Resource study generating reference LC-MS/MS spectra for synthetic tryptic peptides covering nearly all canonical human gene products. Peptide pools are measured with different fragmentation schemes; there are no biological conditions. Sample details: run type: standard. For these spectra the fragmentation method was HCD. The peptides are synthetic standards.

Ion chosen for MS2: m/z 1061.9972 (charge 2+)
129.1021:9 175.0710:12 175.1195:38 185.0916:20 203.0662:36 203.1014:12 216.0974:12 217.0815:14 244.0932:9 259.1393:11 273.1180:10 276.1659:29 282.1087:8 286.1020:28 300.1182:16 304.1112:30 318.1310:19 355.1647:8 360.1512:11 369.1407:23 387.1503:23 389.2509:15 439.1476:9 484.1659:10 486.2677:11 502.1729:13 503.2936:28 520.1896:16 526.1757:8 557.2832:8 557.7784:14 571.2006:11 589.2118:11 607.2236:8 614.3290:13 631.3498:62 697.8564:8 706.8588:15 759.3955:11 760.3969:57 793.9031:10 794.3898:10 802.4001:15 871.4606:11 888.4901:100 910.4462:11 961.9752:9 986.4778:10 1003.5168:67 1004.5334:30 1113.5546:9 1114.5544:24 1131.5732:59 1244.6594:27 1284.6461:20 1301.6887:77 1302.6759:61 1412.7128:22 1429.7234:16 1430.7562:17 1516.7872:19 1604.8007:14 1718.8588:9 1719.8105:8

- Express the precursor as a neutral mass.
  Mass (neutral) 2121.980 Da, computed as (m/z − 1.00728) × 2.

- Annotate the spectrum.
  * 888.4901 = y7
* 1301.6887 = y11
* 1003.5168 = y8
* 631.3498 = y5
* 1131.5732 = y9
* 760.3969 = y6
* 175.1195 = y1
* 203.0662 = b2
* 304.1112 = b3
* 276.1659 = y2
* 503.2936 = y4
* 286.1020 = b3-H2O
* 1244.6594 = y10
* 1114.5544 = y9-NH3
* 387.1503 = b4-H2O
* 1412.7128 = y12-NH3
* 1284.6461 = y11-NH3
* 185.0916 = TT-H2O internal
* 1516.7872 = y13
* 318.1310 = DTT internal
* 1429.7234 = y12
* 520.1896 = b5
* 300.1182 = DTT-H2O internal
* 706.8588 = y12-NH3(2+)
* 802.4001 = y14(2+)
* 389.2509 = y3
* 217.0815 = DT internal
* 557.7784 = y9-NH3(2+)
* 614.3290 = y5-NH3
* 502.1729 = b5-H2O
* 216.0974 = SQ internal
* 175.0710 = a2
* 203.1014 = TT internal
* 486.2677 = y4-NH3
* 589.2118 = b6-H2O
* 910.4462 = y16(2+)
* 360.1512 = SSQG internal
* 871.4606 = y7-NH3
* 259.1393 = y2-NH3
* 986.4778 = y8-NH3
* 273.1180 = SQG internal
* 793.9031 = y14-NH3(2+)
* 1113.5546 = y9-H2O
* 244.0932 = QD internal
* 1718.8588 = y15
* 607.2236 = b6
* 557.2832 = y9-H2O(2+)

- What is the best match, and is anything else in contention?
  SDTTDSSQGLQDKEQNLTR
Probability: 0.99
Other candidates: n/a

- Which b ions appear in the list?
  b2, b3, b5 and b6.

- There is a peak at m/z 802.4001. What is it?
  You are looking at y14(2+) at m/z 802.4001, which corresponds to the last 14 residues (SSQGLQDKEQNLTR), charge 2+.

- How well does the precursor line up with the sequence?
  Using the theoretical m/z of 1061.9960, one obtains an error of +1.1 ppm.

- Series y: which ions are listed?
  y1, y2, y3, y4, y5, y6, y7, y8, y9, y10, y11, y12, y13, y14, y15 and y16.